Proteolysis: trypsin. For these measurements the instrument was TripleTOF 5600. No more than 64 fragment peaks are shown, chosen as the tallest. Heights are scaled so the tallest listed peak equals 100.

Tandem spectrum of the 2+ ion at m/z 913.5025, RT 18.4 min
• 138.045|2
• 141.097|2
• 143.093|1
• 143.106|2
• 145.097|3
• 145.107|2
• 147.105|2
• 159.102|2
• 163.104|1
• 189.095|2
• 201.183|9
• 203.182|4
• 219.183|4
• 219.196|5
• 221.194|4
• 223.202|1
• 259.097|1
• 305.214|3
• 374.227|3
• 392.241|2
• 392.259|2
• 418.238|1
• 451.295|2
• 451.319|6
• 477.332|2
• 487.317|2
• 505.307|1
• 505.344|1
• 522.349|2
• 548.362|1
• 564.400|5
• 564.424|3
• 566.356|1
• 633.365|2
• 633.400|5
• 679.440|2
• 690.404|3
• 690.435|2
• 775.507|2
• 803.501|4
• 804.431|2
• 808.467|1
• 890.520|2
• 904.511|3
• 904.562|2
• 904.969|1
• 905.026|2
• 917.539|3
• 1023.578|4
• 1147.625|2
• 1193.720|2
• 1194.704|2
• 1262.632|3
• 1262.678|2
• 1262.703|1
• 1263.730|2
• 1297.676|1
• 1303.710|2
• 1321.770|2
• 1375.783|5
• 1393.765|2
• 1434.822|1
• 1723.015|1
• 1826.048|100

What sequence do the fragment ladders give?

At charge 2+, a precursor m/z of 913.5025 gives a neutral mass of 1824.990 Da.

y ladder as read from the C-terminus, with water plus a proton (19.018) as the base:
y1 451.319: +432.301 = K(+304.21)
y2 564.400: +113.081 = L/I
y3 679.440: +115.040 = D
y4 808.467: +129.027 = E
y 1434.822: +626.355 = a gap that this step does not resolve
From the last y ion up to MH+: 391.18 = S with the terminal +304.21

b ions read from the N-terminal end; the starting point is a proton (1.007):
b1 392.241: +391.234 = S with the terminal +304.21
b3 633.400: +241.159 = tentatively L/I + Q, order unknown
b4 690.404: +57.004 = G
b5 803.501: +113.097 = L/I
b6 917.539: +114.038 = N
b8 1147.625: +230.086 = tentatively E + T, order unknown
b9 1262.632: +115.007 = D
Last b ion to whole peptide (MH+, less water): 545.36 = a gap that this step does not resolve

Joining the ladders at b 917.539 and y 808.467: 101.00 = T

From these steps alone: (itraq8)-S<241.159>GLNTEDLK(itraq8). Read L as L or I.

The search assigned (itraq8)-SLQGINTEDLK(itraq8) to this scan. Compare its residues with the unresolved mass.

Gap 241.159 -> LQ (241.143)
Its calculated mass is 1825.041 Da, and the precursor gives 1824.990.

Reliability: 0.99
Annotated peaks: intact tag at 305.21; b1 at 392.24; y1 at 451.32; a2 at 477.33; b2-H2O at 487.32; y2 at 564.40; b3 at 633.40; y3 at 679.44; b4 at 690.40; b5 at 803.50; y4 at 808.47; parent-H2O++ at 904.51; parent-NH3++ at 905.03; b6 at 917.54; y6 at 1023.58; b8 at 1147.63; b9 at 1262.63; y9-H2O at 1303.71; y10 at 1434.82; parent at 1826.05